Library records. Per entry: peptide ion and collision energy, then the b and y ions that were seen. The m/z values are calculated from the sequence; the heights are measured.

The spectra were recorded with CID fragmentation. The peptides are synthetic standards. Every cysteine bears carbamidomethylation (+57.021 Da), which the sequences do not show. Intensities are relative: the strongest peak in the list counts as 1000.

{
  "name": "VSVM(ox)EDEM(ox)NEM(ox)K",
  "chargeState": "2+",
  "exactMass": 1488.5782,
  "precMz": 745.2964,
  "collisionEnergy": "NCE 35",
  "data": [[652.2462, 1000, "y10^2"], [1057.3812, 610, "y8"], [928.3387, 491, "y7"], [602.7120, 458, "y9^2"], [695.7622, 424, "y11^2"], [1204.4166, 322, "y9"], [813.3117, 288, "y6"], [537.2337, 271, "y4"], [684.2691, 220, "y5"], [562.2542, 203, "b5"], [677.2811, 186, "b6"], [294.1482, 136, "y2"], [1343.4800, 136, "b11"], [433.2115, 119, "b4"], [953.3591, 119, "b8"], [1196.4446, 102, "b10"], [423.1908, 85, "y3"], [1067.4020, 85, "b9"], [806.3237, 68, "b7"], [286.1761, 34, "b3"], [464.6730, 34, "y7^2"], [1303.4851, 17, "y10"], [1390.5171, 17, "y11"]]
}

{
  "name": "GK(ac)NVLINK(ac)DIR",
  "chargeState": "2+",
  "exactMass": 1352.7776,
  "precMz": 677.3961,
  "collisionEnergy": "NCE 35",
  "data": [[913.5466, 1000, "y7"], [687.3784, 980, "y5"], [800.4625, 800, "y6"], [667.4138, 570, "b6"], [441.2456, 440, "b4"], [1126.6578, 330, "y9"], [554.3297, 320, "b5"], [403.2299, 180, "y3"], [573.3355, 180, "y4"], [1012.6149, 180, "y8"], [342.1772, 160, "b3"], [951.5622, 130, "b8"], [1179.6732, 110, "b10"], [228.1343, 100, "b2"], [288.2030, 90, "y2"], [1066.5891, 70, "b9"], [563.8326, 60, "y9^2"], [781.4567, 50, "b7"], [648.8853, 30, "y10^2"], [590.3402, 10, "b10^2"]]
}

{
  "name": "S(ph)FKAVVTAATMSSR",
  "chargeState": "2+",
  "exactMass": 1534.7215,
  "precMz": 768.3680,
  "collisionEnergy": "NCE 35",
  "data": [[923.4615, 1000, "y9"], [1093.5670, 920, "y11"], [824.3931, 840, "y8"], [1022.5299, 580, "y10"], [684.8688, 540, "y13^2"], [611.3347, 500, "y12^2"], [652.3083, 440, "y6"], [723.3454, 410, "y7"], [581.2712, 280, "y5"], [613.2745, 210, "b5"], [480.2235, 140, "y4"], [349.1830, 130, "y3"], [514.2061, 130, "b4"], [712.3430, 100, "b6"], [955.4648, 70, "b9"], [262.1510, 40, "y2"], [637.7961, 40, "b12^2"], [884.4277, 40, "b8"], [443.1690, 30, "b3"], [681.3122, 30, "b13^2"], [813.3906, 30, "b7"], [511.7686, 20, "y10^2"], [1221.6620, 20, "y12"], [1274.5851, 20, "b12"], [412.7002, 10, "y8^2"], [442.7175, 10, "b8^2"], [547.2872, 10, "y11^2"], [594.2802, 10, "b11^2"], [1187.5530, 10, "b11"]]
}

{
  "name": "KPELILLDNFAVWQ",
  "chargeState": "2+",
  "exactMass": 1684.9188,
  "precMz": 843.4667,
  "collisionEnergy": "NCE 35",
  "data": [[1353.7777, 1000, "b12"], [333.1557, 330, "y2"], [770.4321, 220, "b13^2"], [807.5339, 210, "b7"], [1254.7092, 180, "b11"], [1539.8569, 150, "b13"], [581.3657, 140, "b5"], [694.4498, 130, "b6"], [1183.6721, 90, "b10"], [922.5608, 80, "b8"], [1105.5676, 80, "y9"], [992.4836, 70, "y8"], [677.3925, 60, "b12^2"], [879.3995, 60, "y7"], [432.2242, 50, "y3"], [764.3726, 50, "y6"], [1036.6038, 50, "b9"], [650.3297, 40, "y5"], [468.2816, 30, "b4"], [503.2613, 30, "y4"], [1218.6517, 20, "y10"], [592.3397, 10, "b10^2"], [627.8583, 10, "b11^2"]]
}

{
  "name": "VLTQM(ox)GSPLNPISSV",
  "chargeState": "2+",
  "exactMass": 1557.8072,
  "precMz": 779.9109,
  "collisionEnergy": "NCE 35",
  "data": [[826.4669, 1000, "y8"], [733.3549, 780, "b7"], [502.2871, 700, "y5"], [1057.5347, 580, "b10"], [616.3301, 430, "y6"], [943.4918, 400, "b9"], [1267.6715, 170, "b12"], [292.1503, 140, "y3"], [970.5204, 120, "y10"], [589.3014, 90, "b5"], [1354.7035, 80, "b13"], [1117.5558, 70, "y11"], [1245.6144, 60, "y12"], [314.2074, 40, "b3"], [913.4989, 30, "y9"], [405.2344, 20, "y4"], [442.2660, 20, "b4"], [830.4077, 20, "b8"], [646.3229, 10, "b6"], [729.4141, 10, "y7"]]
}

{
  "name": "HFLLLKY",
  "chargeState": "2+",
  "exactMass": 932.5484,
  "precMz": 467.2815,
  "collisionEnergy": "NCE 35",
  "data": [[624.3868, 1000, "b5"], [285.1346, 280, "b2"], [511.3027, 250, "b4"], [649.4283, 250, "y5"], [752.4818, 200, "b6"], [182.0812, 190, "y1"], [310.1761, 160, "y2"], [796.4968, 150, "y6"], [376.7445, 70, "b6^2"], [398.2187, 70, "b3"], [423.2602, 70, "y3"], [536.3442, 60, "y4"], [398.7520, 30, "y6^2"]]
}